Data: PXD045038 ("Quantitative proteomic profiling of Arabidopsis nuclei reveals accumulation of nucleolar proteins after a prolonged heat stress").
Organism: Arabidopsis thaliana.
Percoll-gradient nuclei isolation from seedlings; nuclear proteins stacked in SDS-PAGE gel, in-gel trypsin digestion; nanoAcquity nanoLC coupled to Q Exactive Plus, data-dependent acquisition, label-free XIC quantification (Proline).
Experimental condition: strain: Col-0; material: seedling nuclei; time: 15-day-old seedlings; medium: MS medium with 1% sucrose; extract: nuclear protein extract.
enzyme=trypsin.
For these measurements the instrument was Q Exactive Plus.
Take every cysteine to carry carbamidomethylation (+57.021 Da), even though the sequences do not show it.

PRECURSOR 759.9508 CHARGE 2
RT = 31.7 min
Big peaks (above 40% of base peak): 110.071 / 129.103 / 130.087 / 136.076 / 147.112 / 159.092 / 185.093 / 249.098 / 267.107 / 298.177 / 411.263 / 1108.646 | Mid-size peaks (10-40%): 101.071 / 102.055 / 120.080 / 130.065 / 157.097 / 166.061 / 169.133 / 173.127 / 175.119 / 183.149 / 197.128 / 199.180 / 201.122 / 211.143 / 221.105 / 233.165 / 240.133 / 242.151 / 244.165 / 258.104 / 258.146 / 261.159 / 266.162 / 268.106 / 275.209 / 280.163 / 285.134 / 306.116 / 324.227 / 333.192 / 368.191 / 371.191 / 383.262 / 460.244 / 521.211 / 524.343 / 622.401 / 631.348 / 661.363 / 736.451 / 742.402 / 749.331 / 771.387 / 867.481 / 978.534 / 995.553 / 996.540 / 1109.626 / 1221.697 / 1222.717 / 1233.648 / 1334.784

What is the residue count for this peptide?
It has 13 residues.

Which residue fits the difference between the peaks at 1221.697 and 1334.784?
The match is leucine or isoleucine (L/I): gap 113.087, residue mass 113.084.

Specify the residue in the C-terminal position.
K, lysine.

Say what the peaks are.
147.112 [y1 +K], 275.209 [y2 +K], 622.401 [y5 +PIH], 736.451 [y6 +N], 867.481 [y7 +M], 995.553 [y8 +Q], 1108.646 [y9 +L], 1221.697 [y10 +L], 1334.784 [y11 +L], 185.093 [b2 +SP], 298.177 [b3 +L], 411.263 [b4 +L], 524.343 [b5 +L], 129.103 [y1-H2O], 130.087 [y1-NH3], 978.534 [y8-NH3], 280.163 [b3-H2O], 157.097 [a2], 183.149 [internal-PL-CO], 211.143 [internal-PL], 242.151 [internal-LQ], 266.162 [internal-HK], 324.227 [internal-PLL], 101.071 [Imm-Q], 110.071 [Imm-H]

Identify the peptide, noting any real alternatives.
SPLLLQMNPIHKK - 0.99

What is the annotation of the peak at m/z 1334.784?
It is y11 at m/z 1334.784: the last 11 residues (LLLQMNPIHKK), charge 1+.

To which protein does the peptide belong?
Glutathione S-transferase U19 (GSTU19, Q9ZRW8), residues 41 to 53; number of other genes with the same peptide: 2.